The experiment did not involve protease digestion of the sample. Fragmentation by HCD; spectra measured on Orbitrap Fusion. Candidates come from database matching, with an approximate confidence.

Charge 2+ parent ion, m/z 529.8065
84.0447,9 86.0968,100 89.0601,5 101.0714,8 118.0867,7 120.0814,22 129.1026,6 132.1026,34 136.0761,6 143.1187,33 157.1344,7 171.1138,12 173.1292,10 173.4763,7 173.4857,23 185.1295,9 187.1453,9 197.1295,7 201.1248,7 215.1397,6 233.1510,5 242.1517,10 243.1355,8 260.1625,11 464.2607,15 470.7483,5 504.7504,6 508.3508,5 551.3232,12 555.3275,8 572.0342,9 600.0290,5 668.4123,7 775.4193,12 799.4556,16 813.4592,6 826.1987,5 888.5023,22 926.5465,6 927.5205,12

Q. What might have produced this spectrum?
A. GLLDRIMQL
P(correct): 99%

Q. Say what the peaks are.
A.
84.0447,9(imm. Q-17) 86.0968,100(imm. L/I) 89.0601,5(?) 101.0714,8(imm. Q) 118.0867,7(?) 120.0814,22(?) 129.1026,6(?) 132.1026,34(y1) 136.0761,6(?) 143.1187,33(a2) 157.1344,7(?) 171.1138,12(b2) 173.1292,10(?) 173.4763,7(?) 173.4857,23(?) 185.1295,9(?) 187.1453,9(?) 197.1295,7(?) 201.1248,7(?) 215.1397,6(?) 233.1510,5(?) 242.1517,10(y2-18) 243.1355,8(y2-17) 260.1625,11(y2) 464.2607,15(b8^2) 470.7483,5(?) 504.7504,6(?) 508.3508,5(?) 551.3232,12(?) 555.3275,8(b5) 572.0342,9(?) 600.0290,5(?) 668.4123,7(b6) 775.4193,12(y6) 799.4556,16(b7) 813.4592,6(?) 826.1987,5(?) 888.5023,22(y7) 926.5465,6(?) 927.5205,12(b8)

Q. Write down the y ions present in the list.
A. y1, y2, y6 and y7.